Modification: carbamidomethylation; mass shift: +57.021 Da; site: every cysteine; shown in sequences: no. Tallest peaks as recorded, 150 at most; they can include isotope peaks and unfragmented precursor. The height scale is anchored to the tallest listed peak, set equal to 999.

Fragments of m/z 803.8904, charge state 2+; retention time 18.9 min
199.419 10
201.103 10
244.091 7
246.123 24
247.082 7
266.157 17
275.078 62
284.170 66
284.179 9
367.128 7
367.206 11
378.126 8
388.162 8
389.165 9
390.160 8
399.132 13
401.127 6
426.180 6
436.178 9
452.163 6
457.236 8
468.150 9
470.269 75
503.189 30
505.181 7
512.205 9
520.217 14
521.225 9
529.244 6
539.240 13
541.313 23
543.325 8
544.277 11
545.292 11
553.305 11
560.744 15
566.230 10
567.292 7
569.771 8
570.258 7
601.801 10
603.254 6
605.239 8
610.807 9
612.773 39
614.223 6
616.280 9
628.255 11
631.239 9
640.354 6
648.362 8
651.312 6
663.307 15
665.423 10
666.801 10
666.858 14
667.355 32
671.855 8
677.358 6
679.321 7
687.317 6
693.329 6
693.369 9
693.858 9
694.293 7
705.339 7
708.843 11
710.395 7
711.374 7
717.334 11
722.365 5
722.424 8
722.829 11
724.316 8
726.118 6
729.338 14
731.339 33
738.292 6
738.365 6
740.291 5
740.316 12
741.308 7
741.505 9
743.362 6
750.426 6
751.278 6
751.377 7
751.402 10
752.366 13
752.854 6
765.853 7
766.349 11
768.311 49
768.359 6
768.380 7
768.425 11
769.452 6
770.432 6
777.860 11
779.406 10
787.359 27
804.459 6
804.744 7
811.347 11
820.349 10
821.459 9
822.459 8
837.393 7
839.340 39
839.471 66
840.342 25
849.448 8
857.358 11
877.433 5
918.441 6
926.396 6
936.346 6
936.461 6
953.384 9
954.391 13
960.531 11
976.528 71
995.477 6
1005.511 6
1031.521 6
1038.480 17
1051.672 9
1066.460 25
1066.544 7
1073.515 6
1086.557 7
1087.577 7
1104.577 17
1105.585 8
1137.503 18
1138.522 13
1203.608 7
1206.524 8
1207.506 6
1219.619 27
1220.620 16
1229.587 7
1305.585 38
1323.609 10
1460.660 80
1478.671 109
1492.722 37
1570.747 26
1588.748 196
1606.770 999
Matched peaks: 247.08 a2, 266.16 y2-H2O, 275.08 b2, 284.17 y2, 388.16 b3, 470.27 y4, 503.19 b4, 541.31 y5, 544.28 y10-NH3++, 560.74 b10-NH3++, 601.80 y11-NH3++, 603.25 a5, 612.77 b11++, 614.22 b5-NH3, 631.24 b5, 666.86 y12++, 738.37 y13-NH3++, 750.43 y7-H2O, 751.28 b6-NH3, 751.40 y7-NH3, 768.31 b6, 768.43 y7, 811.35 a7, 821.46 y8-H2O, 822.46 y8-H2O isotope, 839.34 b7, 839.47 y8, 840.34 b7 isotope, 936.35 b8-NH3, 953.38 b8, 976.53 y9, 1066.46 b9, 1086.56 y10-H2O, 1087.58 y10-NH3, 1104.58 y10, 1105.59 y10 isotope, 1137.50 b10, 1206.52 b11-H2O, 1207.51 b11-NH3, 1219.62 y11, 1220.62 y11 isotope, 1305.59 b12-H2O, 1323.61 b12, 1460.66 b13, 1492.72 y13, 1606.77 prec
Peptide candidates:
  NCIDQHANLASVHK 99%
Cleavages seen: 13 of 13 | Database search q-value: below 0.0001 | Precursor neutral mass: 1605.766 Da

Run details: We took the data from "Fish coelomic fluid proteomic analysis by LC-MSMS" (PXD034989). For digestion, trypsin was used. Spectra from timsTOF Pro.